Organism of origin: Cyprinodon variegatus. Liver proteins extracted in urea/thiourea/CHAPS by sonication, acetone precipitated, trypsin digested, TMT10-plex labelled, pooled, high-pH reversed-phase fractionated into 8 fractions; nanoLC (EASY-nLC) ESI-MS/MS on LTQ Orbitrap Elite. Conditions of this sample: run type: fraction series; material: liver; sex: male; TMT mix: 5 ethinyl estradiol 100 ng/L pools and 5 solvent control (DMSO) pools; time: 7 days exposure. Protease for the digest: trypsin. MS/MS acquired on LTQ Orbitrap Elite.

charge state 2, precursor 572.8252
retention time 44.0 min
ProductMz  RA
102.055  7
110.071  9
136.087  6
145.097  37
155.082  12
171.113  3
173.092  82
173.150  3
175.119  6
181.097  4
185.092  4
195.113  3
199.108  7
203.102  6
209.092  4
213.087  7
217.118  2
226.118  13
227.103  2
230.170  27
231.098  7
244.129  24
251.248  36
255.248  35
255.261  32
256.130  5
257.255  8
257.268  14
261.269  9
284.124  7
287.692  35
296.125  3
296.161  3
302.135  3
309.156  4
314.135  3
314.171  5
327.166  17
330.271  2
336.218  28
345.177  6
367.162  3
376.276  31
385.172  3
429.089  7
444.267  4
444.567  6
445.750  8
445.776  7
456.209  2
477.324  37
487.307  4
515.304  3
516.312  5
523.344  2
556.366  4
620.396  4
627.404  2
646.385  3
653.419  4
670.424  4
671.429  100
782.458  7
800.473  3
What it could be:
#1 TAATEPPTK(tmt) (99%)
PTMs: a TMT 6/10/11-plex tag on K9
Elemental formula: C47[13C]4H86N11[15N]O17
Error: +1.7 ppm
Intensity explained: 63%
Bonds covered: 6 of 8
Precursor neutral mass: 1143.636 Da
Order not shown by the fragments: T1-A2
Identified fragments:
102.055	imm E
145.097	a2
155.082	b2-H2O
171.113	internal-PT-CO
173.092	b2
181.097	internal-PT-H2O
195.113	internal-PP
199.108	internal-PT
203.102	internal-TE-CO
209.092	internal-EP-H2O
213.087	internal-TE-H2O
226.118	b3-H2O
227.103	internal-EP
230.170	whole tag
231.098	internal-TE
244.129	b3
284.124	internal-ATE-H2O
296.161	internal-PPT
302.135	internal-ATE
327.166	b4-H2O
336.218	y4^2+
345.177	b4
376.276	y1
456.209	b5-H2O
477.324	y2
556.366	y3-H2O
653.419	y4-H2O
671.429	y4
782.458	y5-H2O
800.473	y5